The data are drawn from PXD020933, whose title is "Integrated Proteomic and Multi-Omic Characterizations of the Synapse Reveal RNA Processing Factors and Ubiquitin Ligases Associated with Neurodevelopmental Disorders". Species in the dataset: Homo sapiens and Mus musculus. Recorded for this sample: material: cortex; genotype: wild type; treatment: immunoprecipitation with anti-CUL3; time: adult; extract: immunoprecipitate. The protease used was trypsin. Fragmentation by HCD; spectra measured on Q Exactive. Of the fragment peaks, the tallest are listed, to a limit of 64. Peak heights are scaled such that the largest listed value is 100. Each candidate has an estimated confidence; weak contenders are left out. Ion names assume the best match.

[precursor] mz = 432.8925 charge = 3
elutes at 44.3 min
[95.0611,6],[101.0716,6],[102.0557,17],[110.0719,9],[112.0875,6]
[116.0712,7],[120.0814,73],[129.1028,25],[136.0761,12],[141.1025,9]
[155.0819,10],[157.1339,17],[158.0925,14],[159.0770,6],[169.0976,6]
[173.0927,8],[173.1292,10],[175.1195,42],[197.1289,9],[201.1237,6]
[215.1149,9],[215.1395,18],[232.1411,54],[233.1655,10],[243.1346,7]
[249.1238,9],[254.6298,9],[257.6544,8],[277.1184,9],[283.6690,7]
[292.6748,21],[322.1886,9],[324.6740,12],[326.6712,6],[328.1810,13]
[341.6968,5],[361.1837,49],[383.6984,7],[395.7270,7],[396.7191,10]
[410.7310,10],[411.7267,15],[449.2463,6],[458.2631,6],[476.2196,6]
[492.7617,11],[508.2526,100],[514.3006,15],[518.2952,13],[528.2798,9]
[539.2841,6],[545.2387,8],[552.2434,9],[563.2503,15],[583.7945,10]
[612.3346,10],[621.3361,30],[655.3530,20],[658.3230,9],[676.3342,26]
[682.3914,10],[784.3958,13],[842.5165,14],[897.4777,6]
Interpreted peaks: {"y4": 508.2526, "F immonium": 120.0814, "y2": 232.1411, "y3": 361.1837, "y1": 175.1195, "y5": 621.3361, "b6": 676.3342, "E immonium": 102.0557, "b5": 563.2503, "y1-17": 158.0925, "b2-64": 155.0819, "int SL-28": 173.1292, "b6-64": 612.3346, "y2-17": 215.1149, "b6-18": 658.3230, "y4(2+)": 254.6298, "int FE": 277.1184, "int FE-28": 249.1238, "b5-18": 545.2387, "R-17 immonium": 112.0875, "int SL": 201.1237, "b4": 476.2196, "int KESL": 458.2631}
Putative peptide: M(ox)AKESLLFEGR
ID confidence: very high, 99%
Lower-ranked matches: n/a
Modifications: oxidation on M1; Theoretical neutral mass: 1295.6544 Da; Precursor error: +1.0 ppm; Matched intensity: 55%; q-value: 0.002; Species: Mus musculus; Precursor neutral mass: 1295.656 Da; Residues the ladder does not order: M1-E4